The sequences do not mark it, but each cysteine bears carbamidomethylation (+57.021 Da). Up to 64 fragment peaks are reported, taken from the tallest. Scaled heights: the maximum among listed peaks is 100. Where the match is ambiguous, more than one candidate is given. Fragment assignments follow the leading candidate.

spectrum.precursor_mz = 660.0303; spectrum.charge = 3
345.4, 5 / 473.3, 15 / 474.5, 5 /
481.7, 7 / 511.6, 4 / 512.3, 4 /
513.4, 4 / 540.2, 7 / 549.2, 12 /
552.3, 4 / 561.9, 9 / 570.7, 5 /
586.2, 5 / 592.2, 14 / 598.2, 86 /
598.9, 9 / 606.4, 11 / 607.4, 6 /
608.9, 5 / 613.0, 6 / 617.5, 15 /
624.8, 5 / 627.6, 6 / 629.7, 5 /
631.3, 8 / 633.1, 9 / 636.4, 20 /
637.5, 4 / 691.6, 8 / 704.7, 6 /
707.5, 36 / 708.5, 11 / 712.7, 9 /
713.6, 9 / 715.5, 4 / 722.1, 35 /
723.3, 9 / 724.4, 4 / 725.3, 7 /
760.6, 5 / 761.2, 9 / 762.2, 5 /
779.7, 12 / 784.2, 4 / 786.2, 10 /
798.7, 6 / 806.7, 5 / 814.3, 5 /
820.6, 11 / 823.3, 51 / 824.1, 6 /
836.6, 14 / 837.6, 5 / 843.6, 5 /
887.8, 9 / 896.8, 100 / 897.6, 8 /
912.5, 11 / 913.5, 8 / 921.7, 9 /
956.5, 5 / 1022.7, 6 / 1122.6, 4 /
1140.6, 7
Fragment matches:
473.3 y4
636.4 y5 +Y
707.5 y6 +A
820.6 y7 +I
921.7 y8 +T
1022.7 y9 +T
722.1 y13(2+)
779.7 y14(2+) +D
823.3 y15(2+) +S
549.2 y15(3+)
896.8 y16(2+) +F
598.2 y16(3+)
843.6 b8
956.5 b9 +L
1140.6 b11-H2O
637.5 y5 13C
708.5 y6 13C
Peptide call: SVFSDHGLLTTIAYKLGR, probability 99%
PTMs: none
Chemical formula: C90H144N24O26
Monoisotopic mass: 1977.0684 Da
Intensity explained: 57%
Backbone bonds with an ion: 11 of 17
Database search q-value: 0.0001
Protein match: glycerol kinase (GK2, A0A8V0X4V1)
Species: Gallus gallus
Observed mass: 1977.069 Da
Order taken from the database: S1-V2, H6-L8, K15-R18

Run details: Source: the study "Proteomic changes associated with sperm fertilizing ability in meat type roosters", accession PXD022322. Organism of origin: Gallus gallus. The sample: material: spermatozoa. Digestion: trypsin. Instrument of acquisition: LTQ Orbitrap Velos. Fragment masses are of low resolution, good to about 0.5 m/z.